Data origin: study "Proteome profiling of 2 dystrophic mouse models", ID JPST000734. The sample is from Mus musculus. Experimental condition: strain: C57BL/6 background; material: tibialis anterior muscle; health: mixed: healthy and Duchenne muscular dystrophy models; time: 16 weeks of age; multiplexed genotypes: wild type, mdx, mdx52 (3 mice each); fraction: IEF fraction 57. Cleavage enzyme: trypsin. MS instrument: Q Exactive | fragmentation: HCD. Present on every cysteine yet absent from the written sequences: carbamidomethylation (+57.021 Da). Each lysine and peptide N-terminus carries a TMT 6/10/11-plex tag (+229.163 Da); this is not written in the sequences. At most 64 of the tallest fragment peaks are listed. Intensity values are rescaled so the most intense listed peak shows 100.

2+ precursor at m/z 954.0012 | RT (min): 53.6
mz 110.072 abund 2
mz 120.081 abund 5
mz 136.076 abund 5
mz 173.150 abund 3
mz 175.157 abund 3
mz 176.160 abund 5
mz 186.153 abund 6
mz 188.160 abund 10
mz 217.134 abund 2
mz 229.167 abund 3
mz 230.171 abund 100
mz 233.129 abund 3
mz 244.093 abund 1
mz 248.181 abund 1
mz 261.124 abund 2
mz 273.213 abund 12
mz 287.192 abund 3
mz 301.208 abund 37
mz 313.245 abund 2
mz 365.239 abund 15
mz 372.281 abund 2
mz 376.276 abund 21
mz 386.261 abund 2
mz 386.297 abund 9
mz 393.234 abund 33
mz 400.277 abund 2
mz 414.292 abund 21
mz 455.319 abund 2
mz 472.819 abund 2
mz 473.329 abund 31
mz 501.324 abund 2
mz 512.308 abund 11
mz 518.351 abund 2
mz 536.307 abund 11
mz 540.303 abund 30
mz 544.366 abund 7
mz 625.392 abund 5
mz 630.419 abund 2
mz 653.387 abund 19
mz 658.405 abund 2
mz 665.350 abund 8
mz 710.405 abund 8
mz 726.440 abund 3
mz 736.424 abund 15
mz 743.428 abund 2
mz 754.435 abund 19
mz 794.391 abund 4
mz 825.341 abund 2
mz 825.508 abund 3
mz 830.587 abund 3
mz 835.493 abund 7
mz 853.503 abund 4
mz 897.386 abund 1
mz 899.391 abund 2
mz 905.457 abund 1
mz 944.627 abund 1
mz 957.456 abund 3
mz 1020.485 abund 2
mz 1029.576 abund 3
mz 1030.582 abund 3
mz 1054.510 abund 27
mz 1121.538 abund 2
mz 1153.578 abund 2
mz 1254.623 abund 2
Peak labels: 376.276 y1, 536.307 y2, 665.350 y3, 794.391 y4, 957.456 y5, 1054.510 y6, 1153.578 y7, 1254.623 y8, 393.234 b1, 540.303 b2, 653.387 b3, 754.435 b4, 853.503 b5, 736.424 b4-H2O, 835.493 b5-H2O, 365.239 a1, 512.308 a2, 625.392 a3, 726.440 a4, 825.508 a5, 233.129 internal PY-CO, 261.124 internal PY, 120.081 immonium F, 136.076 immonium Y, 230.171 intact tag
Top hit: YFLTVPYEECK
Certainty: 90%
Chemical formula: C84[13C]8H137N15[15N]2O24S
Monoisotopic mass: 1905.9952 Da
Explained intensity: 63%
Bond coverage: 10 of 10
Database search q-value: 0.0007
Stretches of unproven order: none